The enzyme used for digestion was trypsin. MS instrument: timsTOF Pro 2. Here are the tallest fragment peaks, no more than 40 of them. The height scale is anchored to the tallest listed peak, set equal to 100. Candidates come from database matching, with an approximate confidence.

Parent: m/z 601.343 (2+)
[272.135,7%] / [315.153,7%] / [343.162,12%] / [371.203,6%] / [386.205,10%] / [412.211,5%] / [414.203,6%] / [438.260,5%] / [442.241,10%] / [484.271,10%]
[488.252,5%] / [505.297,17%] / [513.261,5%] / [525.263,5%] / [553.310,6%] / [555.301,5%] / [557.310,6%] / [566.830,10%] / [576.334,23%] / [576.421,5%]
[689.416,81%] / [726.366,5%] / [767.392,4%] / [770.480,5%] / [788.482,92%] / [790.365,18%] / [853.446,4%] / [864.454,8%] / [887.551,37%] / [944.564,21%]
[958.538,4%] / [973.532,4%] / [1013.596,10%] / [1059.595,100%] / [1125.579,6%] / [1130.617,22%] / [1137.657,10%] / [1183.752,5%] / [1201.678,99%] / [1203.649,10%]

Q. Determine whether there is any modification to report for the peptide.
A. Yes, namely deamidation on N3.

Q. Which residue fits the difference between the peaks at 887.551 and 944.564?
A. A gap of 57.013 fits glycine (G), residue mass 57.021.

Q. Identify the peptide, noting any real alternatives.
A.
1. AAN[Deamidated]GVVLATEKK (prob. 0.99)

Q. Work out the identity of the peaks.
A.
int(AN[Deamidated]GV) 343.162
b5 414.203
y4 505.297
b6 513.261
y11-NH3²⁺ 557.310
y5 576.334
y6 689.416
y7-H2O 770.480
y7 788.482
y8 887.551
y9 944.564
y10 1059.595
y11 1130.617
p 1201.678

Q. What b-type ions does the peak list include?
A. b5 and b6.

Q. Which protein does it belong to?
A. Proteasome subunit alpha type-2 (PSMA2, P25787), residues 40 to 51.